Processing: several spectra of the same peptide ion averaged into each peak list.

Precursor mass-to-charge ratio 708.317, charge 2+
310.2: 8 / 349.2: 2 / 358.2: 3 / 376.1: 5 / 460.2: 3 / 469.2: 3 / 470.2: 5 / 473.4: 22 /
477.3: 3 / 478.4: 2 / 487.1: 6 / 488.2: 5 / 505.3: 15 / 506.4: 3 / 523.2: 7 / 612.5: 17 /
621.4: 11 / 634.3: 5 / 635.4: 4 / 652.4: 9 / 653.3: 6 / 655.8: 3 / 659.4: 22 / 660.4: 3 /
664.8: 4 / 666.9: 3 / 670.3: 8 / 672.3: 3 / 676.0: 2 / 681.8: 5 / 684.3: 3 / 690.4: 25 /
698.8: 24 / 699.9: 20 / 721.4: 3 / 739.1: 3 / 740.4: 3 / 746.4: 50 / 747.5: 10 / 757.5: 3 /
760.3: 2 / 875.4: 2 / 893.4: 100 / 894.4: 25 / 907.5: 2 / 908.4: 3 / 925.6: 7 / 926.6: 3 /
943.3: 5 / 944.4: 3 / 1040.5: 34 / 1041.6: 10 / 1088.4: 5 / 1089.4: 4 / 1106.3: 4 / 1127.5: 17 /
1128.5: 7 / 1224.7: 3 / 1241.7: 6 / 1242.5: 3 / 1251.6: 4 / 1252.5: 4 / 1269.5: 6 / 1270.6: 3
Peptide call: SSNSFFSWYYK [0.99]
Modified residues: none | Calculated mass: 1414.6194 Da | Cleavages seen: 10 of 10 | Protein: ATP synthase subunit f, mitochondrial (atp17, O94377) | Species: Schizosaccharomyces pombe | Residues the ladder does not order: none
Labelled peaks: 310.2 -> y2 | 358.2 -> b4-18 | 376.1 -> b4 | 473.4 -> y3 | 505.3 -> b5-18 | 506.4 -> b5-18 iso1 | 523.2 -> b5 | 612.5 -> y9-18^2 | 621.4 -> y9^2 | 652.4 -> b6-18 | 659.4 -> y4 | 660.4 -> y4 iso1 | 664.8 -> y10^2 | 670.3 -> b6 | 740.4 -> b7-17 | 746.4 -> y5 | 747.5 -> y5 iso1 | 875.4 -> y6-18 | 893.4 -> y6 | 894.4 -> y6 iso1 | 1040.5 -> y7 | 1041.6 -> y7 iso1 | 1088.4 -> b9-18 | 1127.5 -> y8 | 1128.5 -> y8 iso1 | 1251.6 -> b10-18 | 1252.5 -> b10-17 | 1269.5 -> b10 | 1270.6 -> b10 iso1

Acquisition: In terms of species, the sample is from Schizosaccharomyces pombe. The spectra were recorded with CID fragmentation. Fragment m/z values are accurate only to about 0.5.